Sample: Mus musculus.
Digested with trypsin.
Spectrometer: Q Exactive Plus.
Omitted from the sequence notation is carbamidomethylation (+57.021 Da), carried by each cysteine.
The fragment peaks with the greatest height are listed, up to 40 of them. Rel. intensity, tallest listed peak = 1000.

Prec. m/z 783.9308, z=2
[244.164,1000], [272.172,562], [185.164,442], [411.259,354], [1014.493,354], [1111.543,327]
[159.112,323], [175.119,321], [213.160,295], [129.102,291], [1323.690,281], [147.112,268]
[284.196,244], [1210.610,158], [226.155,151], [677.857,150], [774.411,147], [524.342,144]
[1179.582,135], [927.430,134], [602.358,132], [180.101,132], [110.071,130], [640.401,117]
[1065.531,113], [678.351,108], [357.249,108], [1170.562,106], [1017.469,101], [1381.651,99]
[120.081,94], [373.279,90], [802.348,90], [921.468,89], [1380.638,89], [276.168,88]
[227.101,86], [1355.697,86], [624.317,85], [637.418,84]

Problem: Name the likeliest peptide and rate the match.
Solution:
* IVALM(+15.99)ETH(+15.99)SPVLPK 0.85

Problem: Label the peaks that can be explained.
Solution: immonium H (110.071), y1-H2O (129.102), y1 (147.112), a2 (185.164), b2 (213.160), y2-H2O (226.155), y2 (244.164), b3 (284.196), y3 (357.249), y6 (640.401), y12++ (677.857), b7 (774.411), b9 (1014.493), b10 (1111.543), y10 (1170.562), b11 (1210.610), b12 (1323.690)

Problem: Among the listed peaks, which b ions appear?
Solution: b2, b3, b7, b9, b10, b11 and b12.

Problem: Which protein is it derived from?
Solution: Ankyrin repeat and SAM domain-containing protein 3 (Anks3, Q9CZK6), residues 217 to 230.

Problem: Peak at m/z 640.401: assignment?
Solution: The signal at m/z 640.401 corresponds to y6, namely the last 6 residues (SPVLPK), charge 1+.